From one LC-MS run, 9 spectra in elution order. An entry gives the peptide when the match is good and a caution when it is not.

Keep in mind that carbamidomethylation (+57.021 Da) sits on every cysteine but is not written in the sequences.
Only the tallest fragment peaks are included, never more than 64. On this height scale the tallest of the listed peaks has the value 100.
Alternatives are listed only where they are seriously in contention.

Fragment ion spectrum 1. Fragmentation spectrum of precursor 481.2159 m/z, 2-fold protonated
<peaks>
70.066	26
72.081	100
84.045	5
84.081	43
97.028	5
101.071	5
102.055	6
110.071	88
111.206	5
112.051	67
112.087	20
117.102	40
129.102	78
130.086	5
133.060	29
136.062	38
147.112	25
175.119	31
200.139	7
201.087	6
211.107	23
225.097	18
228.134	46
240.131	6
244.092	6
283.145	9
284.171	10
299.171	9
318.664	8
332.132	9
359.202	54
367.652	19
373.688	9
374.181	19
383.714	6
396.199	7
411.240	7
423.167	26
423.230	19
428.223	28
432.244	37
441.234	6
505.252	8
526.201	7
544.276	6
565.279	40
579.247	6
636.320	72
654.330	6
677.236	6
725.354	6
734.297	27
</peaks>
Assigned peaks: nothing assigned
Possible peptides: no reliable match

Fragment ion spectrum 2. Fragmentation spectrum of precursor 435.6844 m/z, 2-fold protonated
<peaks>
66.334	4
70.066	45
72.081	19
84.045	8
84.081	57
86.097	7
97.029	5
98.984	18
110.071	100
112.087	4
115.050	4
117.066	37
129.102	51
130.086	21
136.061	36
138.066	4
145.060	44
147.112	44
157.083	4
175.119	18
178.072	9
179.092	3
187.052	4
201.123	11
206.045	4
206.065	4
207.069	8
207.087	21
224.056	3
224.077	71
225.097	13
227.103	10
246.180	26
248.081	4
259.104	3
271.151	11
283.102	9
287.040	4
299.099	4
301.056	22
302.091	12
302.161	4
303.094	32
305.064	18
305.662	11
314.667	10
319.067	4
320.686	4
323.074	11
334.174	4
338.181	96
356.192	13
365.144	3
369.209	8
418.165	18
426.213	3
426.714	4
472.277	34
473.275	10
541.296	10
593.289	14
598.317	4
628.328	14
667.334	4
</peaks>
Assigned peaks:
147.11 → y1
246.18 → y2
472.28 → y4
145.06 → b2
129.10 → y1-H2O
130.09 → y1-NH3
541.30 → y5-H3PO4
271.15 → y5-H3PO4^2+
628.33 → y6-H3PO4
314.67 → y6-H3PO4^2+
117.07 → a2
70.07 → immonium P
72.08 → immonium V
84.05 → immonium E-H2O
84.08 → immonium K-NH3
Possible peptides: {"SGSS(ph)PEVK": "medium, 65%"}

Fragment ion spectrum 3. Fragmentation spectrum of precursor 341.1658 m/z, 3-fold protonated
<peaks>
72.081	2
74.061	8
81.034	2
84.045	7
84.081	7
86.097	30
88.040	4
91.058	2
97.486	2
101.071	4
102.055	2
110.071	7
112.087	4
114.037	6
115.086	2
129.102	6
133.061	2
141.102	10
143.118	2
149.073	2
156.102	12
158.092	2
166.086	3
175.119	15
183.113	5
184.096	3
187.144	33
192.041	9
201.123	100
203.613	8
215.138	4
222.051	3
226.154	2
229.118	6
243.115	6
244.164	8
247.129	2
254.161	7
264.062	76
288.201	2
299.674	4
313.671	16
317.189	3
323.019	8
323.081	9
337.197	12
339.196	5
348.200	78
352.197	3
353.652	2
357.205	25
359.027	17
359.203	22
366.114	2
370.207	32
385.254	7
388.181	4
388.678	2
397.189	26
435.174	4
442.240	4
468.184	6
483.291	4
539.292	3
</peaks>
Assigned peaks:
175.12 → y1
359.20 → y3
397.19 → y6^2+
229.12 → b2
158.09 → y1-NH3
442.24 → y4-H3PO4
299.67 → y5-H3PO4^2+
348.20 → y6-H3PO4^2+
388.18 → y6-H2O^2+
388.68 → y6-NH3^2+
88.04 → a1
201.12 → a2
254.16 → internal-PR
435.17 → internal-PRT(ph)
86.10 → immonium L/I
112.09 → immonium R-NH3
Possible peptides: {"DIPRT(ph)PSR": "fairly high, 85%"}

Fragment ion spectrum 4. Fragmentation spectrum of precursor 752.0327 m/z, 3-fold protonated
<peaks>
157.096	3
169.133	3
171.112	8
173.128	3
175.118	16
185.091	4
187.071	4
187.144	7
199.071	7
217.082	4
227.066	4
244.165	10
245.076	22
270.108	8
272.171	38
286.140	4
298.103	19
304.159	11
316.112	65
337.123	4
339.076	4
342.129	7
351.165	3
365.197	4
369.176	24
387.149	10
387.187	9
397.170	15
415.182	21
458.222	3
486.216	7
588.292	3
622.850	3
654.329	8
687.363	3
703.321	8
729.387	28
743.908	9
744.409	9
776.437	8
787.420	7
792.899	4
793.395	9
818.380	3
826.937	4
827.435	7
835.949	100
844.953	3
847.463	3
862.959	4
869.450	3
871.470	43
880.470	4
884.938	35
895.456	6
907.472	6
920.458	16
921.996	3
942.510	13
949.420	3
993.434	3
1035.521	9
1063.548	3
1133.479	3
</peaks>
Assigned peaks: nothing assigned
Possible peptides: none found

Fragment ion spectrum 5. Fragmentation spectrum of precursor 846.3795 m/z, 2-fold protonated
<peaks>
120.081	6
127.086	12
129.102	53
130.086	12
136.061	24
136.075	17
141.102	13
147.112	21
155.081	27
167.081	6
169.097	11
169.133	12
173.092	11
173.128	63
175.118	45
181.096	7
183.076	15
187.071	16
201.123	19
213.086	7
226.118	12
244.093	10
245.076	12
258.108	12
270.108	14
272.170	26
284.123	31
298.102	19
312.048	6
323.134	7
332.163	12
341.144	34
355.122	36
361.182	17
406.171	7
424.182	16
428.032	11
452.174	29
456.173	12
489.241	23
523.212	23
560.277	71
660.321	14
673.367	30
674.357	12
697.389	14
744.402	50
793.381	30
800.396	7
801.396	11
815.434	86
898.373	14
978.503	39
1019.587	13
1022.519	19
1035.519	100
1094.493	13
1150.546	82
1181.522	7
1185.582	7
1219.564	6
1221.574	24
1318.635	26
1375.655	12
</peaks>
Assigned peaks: nothing assigned
Possible peptides: no reliable match

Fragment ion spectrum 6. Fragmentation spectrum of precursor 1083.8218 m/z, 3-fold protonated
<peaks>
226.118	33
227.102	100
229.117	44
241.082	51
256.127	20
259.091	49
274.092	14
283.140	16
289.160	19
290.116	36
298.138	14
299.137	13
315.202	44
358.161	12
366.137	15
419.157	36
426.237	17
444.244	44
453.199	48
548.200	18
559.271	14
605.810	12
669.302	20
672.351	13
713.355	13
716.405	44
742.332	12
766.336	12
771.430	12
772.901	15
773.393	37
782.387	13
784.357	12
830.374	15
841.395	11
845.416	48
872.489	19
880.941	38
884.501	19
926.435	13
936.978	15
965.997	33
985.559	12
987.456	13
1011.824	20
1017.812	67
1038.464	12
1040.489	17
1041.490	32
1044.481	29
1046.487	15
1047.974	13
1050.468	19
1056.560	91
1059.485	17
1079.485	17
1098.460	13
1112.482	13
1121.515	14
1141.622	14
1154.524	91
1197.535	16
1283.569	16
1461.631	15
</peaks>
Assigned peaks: nothing assigned
Possible peptides: unknown

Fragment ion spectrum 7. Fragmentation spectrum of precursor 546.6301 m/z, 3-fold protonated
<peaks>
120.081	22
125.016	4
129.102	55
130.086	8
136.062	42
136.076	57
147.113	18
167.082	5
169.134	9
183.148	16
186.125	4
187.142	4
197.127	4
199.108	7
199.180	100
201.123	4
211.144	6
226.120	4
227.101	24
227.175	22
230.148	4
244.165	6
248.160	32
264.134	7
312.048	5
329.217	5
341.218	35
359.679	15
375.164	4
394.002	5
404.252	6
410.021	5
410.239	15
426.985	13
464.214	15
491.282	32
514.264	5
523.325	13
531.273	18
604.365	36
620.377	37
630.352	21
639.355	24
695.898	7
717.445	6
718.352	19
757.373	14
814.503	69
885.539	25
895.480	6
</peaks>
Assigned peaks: nothing assigned
Possible peptides: unknown

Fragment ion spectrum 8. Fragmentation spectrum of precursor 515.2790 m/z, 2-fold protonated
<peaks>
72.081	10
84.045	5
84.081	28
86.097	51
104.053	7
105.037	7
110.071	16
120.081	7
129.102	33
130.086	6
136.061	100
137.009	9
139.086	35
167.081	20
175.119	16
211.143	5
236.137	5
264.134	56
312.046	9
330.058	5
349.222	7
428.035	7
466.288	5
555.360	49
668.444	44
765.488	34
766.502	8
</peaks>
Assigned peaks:
175.12 → y1
555.36 → y5
668.44 → y6
765.49 → y7
167.08 → b2-H3PO4
264.13 → b3-H3PO4
466.29 → parent-H3PO4^2+
211.14 → internal-PL
72.08 → immonium V
86.10 → immonium L/I
Possible peptides: {"S(ph)PPLPAVIR": "fairly high, 85%"}

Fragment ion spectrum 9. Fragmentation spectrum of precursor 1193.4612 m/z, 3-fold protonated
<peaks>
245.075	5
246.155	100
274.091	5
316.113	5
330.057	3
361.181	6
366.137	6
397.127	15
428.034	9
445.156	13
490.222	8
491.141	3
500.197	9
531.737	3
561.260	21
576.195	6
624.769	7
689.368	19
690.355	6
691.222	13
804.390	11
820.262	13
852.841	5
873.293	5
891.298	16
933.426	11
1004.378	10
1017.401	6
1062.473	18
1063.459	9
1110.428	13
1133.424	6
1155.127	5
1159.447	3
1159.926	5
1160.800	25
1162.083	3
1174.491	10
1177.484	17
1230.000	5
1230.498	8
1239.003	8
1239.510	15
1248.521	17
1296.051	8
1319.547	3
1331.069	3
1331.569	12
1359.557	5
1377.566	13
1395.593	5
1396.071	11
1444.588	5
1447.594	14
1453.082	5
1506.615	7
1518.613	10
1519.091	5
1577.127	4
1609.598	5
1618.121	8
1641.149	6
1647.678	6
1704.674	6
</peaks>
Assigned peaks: nothing assigned
Possible peptides: no reliable match

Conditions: The study's record names Macaca mulatta and Rattus norvegicus. Recorded for this sample: material: dorsolateral prefrontal cortex; time: 7 years of age; age group: young; extract: heat-stable fraction, TiO2 phosphopeptide enrichment. Proteolysis: trypsin. Mass spectrometer used: Q Exactive.